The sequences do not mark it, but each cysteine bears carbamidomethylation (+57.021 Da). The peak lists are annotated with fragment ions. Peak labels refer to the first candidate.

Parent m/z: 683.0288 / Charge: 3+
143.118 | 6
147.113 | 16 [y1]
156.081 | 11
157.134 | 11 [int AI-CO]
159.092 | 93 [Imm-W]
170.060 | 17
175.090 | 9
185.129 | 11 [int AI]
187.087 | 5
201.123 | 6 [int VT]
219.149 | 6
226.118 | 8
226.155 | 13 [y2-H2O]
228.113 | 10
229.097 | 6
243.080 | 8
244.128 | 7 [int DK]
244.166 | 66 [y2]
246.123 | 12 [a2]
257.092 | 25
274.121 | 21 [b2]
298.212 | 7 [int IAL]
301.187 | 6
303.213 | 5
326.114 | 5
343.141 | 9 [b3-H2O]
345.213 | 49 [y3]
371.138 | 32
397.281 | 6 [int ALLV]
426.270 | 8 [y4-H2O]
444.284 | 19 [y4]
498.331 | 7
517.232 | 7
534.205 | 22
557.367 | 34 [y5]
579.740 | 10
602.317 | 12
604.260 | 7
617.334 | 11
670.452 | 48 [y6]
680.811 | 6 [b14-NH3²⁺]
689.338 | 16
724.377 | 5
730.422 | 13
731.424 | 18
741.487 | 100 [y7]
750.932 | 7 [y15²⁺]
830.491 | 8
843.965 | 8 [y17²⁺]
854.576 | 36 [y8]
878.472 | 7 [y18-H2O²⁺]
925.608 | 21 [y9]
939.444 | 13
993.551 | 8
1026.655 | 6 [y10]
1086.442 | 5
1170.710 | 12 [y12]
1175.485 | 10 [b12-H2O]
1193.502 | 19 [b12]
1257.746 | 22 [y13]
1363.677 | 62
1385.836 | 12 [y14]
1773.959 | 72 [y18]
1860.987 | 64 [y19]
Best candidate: WSSGEDKSGSTAIALLVTPK
Posterior probability: 99%
Close rivals: none
Mods: none
Elemental formula: C90H147N23O31
Theoretical neutral mass: 2046.0633 Da
Error: +0.6 ppm
Intensity explained: 69%
Bond coverage: 17 of 19
Organism: Nematostella vectensis
Residues the ladder does not order: G4-E5, G9-S10

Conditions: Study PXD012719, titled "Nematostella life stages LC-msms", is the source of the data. Origin (species): Nematostella vectensis. Enzymatic digestion was performed using trypsin. The instrument was Q Exactive. Multiply charged fragments may be listed at their singly charged m/z, since the data were charge-deconvoluted.